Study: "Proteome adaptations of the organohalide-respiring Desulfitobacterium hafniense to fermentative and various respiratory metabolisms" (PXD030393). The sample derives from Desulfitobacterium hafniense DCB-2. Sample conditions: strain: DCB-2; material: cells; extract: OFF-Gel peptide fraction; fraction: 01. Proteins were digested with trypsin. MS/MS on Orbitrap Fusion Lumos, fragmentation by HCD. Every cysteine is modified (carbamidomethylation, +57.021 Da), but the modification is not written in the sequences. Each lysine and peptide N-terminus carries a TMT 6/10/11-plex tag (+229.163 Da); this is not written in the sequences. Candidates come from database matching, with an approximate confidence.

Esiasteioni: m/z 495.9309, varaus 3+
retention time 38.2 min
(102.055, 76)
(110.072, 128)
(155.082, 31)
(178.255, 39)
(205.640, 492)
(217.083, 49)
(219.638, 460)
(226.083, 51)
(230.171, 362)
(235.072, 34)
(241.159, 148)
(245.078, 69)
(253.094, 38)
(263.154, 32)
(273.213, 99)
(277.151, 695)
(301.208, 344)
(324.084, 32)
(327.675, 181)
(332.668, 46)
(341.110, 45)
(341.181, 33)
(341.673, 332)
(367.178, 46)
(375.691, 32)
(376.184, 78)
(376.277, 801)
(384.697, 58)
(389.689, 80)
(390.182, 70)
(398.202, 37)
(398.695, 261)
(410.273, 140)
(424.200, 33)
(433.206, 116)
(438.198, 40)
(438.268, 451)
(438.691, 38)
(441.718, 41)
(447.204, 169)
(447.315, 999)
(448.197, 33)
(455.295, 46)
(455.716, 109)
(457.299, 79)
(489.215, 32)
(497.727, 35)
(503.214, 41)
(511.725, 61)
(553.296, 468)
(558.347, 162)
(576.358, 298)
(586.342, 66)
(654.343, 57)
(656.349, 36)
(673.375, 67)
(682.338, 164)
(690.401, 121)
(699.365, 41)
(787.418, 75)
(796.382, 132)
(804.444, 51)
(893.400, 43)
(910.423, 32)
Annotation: 376.277 [y1+ +K] | 447.315 [y2+ +A] | 576.358 [y3+ +E] | 690.401 [y4+ +N] | 804.444 [y5+ +N] | 301.208 [b1+ +A] | 438.268 [b2+ +H] | 219.638 [b2++] | 553.296 [b3+ +D] | 277.151 [b3++] | 682.338 [b4+ +E] | 341.673 [b4++] | 796.382 [b5+ +N] | 398.695 [b5++] | 910.423 [b6+ +N] | 455.716 [b6++] | 558.347 [y3-H2O+] | 673.375 [y4-NH3+] | 787.418 [y5-NH3+] | 332.668 [b4-H2O++] | 389.689 [b5-H2O++] | 390.182 [b5-NH3++] | 893.400 [b6-NH3+] | 447.204 [b6-NH3++] | 511.725 [b7-NH3++] | 273.213 [a1+] | 410.273 [a2+] | 654.343 [a4+] | 217.083 [int. DE-CO] | 245.078 [int. DE] | 253.094 [int. HD] | 102.055 [imm. E] | 110.072 [imm. H] | 230.171 [tag ion]
Match: AHDENNEAK
Est. probability: 0.99
Modified residues: only the fixed ones
Elemental formula: C56[13C]8H102N16[15N]2O22
Calculated mass: 1484.7625 Da
Mass error: +5.6 ppm
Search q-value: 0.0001
Order not fixed by the main ion series: none